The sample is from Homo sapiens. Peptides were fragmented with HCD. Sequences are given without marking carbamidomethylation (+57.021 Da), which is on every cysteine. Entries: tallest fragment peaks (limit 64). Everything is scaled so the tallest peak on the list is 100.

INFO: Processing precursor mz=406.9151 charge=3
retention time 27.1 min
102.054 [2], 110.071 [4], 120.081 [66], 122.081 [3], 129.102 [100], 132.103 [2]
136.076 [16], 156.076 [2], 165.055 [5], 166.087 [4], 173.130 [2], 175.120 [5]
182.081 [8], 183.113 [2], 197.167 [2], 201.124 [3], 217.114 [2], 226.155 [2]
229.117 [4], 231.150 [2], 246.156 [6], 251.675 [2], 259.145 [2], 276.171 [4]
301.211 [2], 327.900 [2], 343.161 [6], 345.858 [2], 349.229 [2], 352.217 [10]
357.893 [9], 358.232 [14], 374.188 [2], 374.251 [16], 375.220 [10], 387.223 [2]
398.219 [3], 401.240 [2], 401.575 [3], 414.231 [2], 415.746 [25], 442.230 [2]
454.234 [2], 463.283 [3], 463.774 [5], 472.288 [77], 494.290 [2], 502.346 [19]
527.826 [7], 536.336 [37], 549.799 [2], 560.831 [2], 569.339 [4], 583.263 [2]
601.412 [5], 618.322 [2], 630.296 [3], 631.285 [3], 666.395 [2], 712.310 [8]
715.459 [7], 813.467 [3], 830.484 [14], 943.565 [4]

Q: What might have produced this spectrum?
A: {"FKIDNVKKAR": "very high, 99%"}

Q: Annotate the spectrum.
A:
m/z 472.288: y8^2
m/z 120.081: imm F
m/z 536.336: y9^2
m/z 415.746: y7^2
m/z 502.346: y4
m/z 374.251: y3
m/z 358.232: y6^2
m/z 830.484: y7
m/z 357.893: y9^3
m/z 715.459: y6
m/z 527.826: y9-NH3^2
m/z 343.161: internal IDN
m/z 246.156: y2
m/z 175.120: y1
m/z 601.412: y5
m/z 463.774: y8-NH3^2
m/z 276.171: b2
m/z 943.565: y8
m/z 229.117: internal ID
m/z 463.283: y8-H2O^2
m/z 201.124: internal ID-CO
m/z 401.575: p-NH3^3 isotope
m/z 442.230: internal IDNV
m/z 251.675: y4^2
m/z 301.211: y5^2
m/z 401.240: p-NH3^3
m/z 618.322: b5
m/z 259.145: b2-NH3